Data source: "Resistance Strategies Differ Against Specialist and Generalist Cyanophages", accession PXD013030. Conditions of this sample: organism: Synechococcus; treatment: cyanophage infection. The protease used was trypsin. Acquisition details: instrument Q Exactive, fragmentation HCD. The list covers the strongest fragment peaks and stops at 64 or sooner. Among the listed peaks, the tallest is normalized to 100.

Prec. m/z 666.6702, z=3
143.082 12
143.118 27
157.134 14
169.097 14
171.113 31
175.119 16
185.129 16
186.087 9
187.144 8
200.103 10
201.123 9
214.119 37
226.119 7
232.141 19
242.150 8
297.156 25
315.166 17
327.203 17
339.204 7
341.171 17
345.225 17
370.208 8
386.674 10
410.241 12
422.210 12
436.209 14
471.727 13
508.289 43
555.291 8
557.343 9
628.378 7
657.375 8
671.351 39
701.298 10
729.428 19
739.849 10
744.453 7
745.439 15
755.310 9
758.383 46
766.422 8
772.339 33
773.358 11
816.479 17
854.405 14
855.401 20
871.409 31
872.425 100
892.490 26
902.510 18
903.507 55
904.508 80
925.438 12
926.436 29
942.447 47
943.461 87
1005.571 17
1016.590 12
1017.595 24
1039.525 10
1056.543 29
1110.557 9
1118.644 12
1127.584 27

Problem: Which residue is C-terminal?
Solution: R = arginine.

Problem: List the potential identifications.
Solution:
#1 AVAQGQC[+57.0215]GVALANSYYLGR | secure

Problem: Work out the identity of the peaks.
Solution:
m/z 143.12: a2
m/z 157.13: internal-AL-CO
m/z 171.11: b2
m/z 175.12: y1
m/z 185.13: internal-AL
m/z 186.09: internal-QG
m/z 200.10: internal-AQ
m/z 232.14: y2
m/z 242.15: b3
m/z 345.23: y3
m/z 370.21: b4
m/z 508.29: y4
m/z 555.29: b6
m/z 671.35: y5
m/z 755.31: b8-NH3
m/z 758.38: y6
m/z 772.34: b8
m/z 855.40: y7-NH3
m/z 871.41: b9
m/z 872.43: y7
m/z 926.44: y8-NH3
m/z 942.45: b10
m/z 943.46: y8
m/z 1039.53: y9-NH3
m/z 1056.54: y9
m/z 1110.56: y10-NH3
m/z 1127.58: y10

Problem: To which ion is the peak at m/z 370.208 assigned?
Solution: The identity of the m/z 370.208 peak is b4: the first 4 residues (AVAQ), charge 1+.

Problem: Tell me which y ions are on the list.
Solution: y1, y2, y3, y4, y5, y6, y7, y8, y9 and y10.

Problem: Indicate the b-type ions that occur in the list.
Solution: b2, b3, b4, b6, b8, b9 and b10.